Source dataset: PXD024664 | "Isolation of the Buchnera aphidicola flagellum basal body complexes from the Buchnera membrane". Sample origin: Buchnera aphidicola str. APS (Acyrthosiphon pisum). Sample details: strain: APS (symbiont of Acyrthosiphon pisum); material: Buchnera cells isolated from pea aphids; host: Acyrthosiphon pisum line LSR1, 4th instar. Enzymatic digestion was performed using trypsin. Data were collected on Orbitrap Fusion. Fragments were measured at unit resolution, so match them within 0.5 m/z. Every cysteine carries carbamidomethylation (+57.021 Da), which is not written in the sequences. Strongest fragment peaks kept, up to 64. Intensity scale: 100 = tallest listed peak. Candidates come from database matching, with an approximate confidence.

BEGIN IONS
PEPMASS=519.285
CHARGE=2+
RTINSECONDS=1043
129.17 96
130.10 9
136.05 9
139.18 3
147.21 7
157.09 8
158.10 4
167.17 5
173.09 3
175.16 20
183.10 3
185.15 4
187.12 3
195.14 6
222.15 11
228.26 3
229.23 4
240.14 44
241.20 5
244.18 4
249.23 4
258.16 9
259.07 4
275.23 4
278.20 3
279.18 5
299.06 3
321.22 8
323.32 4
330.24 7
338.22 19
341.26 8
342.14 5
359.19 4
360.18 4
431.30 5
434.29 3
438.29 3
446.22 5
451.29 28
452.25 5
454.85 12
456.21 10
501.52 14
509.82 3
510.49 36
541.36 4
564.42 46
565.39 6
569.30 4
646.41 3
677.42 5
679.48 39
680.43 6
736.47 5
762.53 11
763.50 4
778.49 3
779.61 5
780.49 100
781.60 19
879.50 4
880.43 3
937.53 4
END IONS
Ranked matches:
#1 EKTDLLYR	high, 99%
PTMs: none | Monoisotopic mass: 1036.5553 Da | Share of listed intensity explained: 60% | Bonds covered: 7 of 7 | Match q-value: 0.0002 | Protein match: Metalloprotease TldD homolog (tldD, P57478) | Precursor neutral mass: 1036.555 Da | Residues the ladder does not order: none
Ion assignments: {"imm. Y": 136.05, "y1+": 175.16, "b2-H2O+": 240.14, "b2+": 258.16, "y2-NH3+": 321.22, "y2+": 338.22, "b3-H2O+": 341.26, "b3+": 359.19, "y3-NH3+": 434.29, "y3+": 451.29, "y3+ 13C": 452.25, "y7++": 454.85, "b4-H2O+": 456.21, "parent-H2O++": 510.49, "y4+": 564.42, "y4+ 13C": 565.39, "b5-H2O+": 569.30, "y5+": 679.48, "y5+ 13C": 680.43, "y6-H2O+": 762.53, "y6+": 780.49, "y6+ 13C": 781.60}